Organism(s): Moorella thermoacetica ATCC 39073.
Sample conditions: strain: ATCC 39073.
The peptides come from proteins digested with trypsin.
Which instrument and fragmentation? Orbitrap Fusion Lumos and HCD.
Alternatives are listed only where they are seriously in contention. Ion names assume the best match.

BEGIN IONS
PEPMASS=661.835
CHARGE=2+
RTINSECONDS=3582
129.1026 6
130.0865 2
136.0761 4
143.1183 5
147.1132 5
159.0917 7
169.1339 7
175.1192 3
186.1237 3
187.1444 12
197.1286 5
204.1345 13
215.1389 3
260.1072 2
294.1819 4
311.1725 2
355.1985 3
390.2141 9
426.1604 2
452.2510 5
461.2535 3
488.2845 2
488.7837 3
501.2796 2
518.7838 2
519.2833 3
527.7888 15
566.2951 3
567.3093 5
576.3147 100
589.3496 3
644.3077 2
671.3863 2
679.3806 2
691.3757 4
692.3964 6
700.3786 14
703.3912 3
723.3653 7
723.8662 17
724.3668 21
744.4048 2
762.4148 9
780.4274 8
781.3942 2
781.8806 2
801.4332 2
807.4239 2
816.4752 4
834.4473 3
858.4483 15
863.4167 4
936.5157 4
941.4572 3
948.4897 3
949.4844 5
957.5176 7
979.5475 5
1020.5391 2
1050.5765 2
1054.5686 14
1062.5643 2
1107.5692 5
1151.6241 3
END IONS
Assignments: y1 at 175.1192; y4 at 566.2951; y5 at 679.3806; y6 at 780.4274; y8 at 936.5157; y6-H2O at 762.4148; b4-H2O at 426.1604; imm(Y) at 136.0761
Candidate peptides:
1) EEQGVTLYLDR (good)
Modified residues: none; Elemental formula: C57H91N15O21; Monoisotopic mass: 1321.6514 Da; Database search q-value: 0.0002; Neutral mass: 1321.655 Da; Stretches of unproven order: E1-Q3, G4-V5, Y8-D10
Likely also present: GIPPVGTPAAAWGK, 2+, precursor 661.37. Ions: y1 at 147.1132; y2 at 204.1345; y3 at 390.2141; y4 at 461.2535; y7 at 700.3786; y8 at 801.4332; y9 at 858.4483; y10 at 957.5176; y11 at 1054.5686; y12 at 1151.6241